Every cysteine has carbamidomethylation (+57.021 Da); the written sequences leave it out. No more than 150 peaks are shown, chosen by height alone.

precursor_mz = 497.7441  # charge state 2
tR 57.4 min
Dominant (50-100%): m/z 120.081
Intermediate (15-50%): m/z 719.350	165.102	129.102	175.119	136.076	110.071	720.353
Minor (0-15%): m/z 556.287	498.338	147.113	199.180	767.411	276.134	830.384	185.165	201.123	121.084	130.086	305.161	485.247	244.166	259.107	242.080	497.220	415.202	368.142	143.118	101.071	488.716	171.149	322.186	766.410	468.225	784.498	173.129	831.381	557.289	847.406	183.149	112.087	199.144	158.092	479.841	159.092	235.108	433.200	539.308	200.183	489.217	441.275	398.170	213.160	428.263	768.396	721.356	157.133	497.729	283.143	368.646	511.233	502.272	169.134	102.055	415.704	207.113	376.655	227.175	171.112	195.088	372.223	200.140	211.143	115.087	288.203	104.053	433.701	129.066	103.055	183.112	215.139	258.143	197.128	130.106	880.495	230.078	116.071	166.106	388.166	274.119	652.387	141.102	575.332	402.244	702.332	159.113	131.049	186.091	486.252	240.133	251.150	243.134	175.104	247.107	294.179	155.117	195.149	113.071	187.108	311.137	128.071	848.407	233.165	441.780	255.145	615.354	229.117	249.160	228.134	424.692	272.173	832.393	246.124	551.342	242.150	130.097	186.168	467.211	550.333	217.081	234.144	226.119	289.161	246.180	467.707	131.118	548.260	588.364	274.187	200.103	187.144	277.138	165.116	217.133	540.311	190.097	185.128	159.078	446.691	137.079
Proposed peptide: FQYAYFR
How sure: secure, 99%
Other contenders: none in contention
Modifications: none | Formula: C50H63N11O11 | Precursor error: +2.8 ppm | Matched intensity: 45% | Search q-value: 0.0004 | Stretches of unproven order: none
Assigned peaks: 175.119 -> y1+; 322.186 -> y2+; 485.247 -> y3+; 556.287 -> y4+; 719.350 -> y5+; 847.406 -> y6+; 276.134 -> b2+; 158.092 -> y1-NH3+; 305.161 -> y2-NH3+; 468.225 -> y3-NH3+; 830.384 -> y6-NH3+; 259.107 -> b2-NH3+; 207.113 -> int(YA-CO); 235.108 -> int(YA); 283.143 -> int(YF-CO); 311.137 -> int(YF); 398.170 -> int(YAY); 101.071 -> Q immonium; 112.087 -> R-NH3 immonium; 120.081 -> F immonium; 136.076 -> Y immonium; 121.084 -> F immonium iso1; 137.079 -> Y immonium iso1; 277.138 -> b2+ iso1; 486.252 -> y3+ iso1; 557.289 -> y4+ iso1; 720.353 -> y5+ iso1; 721.356 -> y5+ iso2; 831.381 -> y6-NH3+ iso1; 848.407 -> y6+ iso1

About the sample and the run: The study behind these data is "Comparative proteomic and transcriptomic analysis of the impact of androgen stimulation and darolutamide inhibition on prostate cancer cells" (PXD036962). Derived from Homo sapiens. Conditions of this sample: strain: VCaP; material: prostate cancer cell line. The protease used was trypsin. Spectra from Q Exactive Plus, fragmentation method HCD.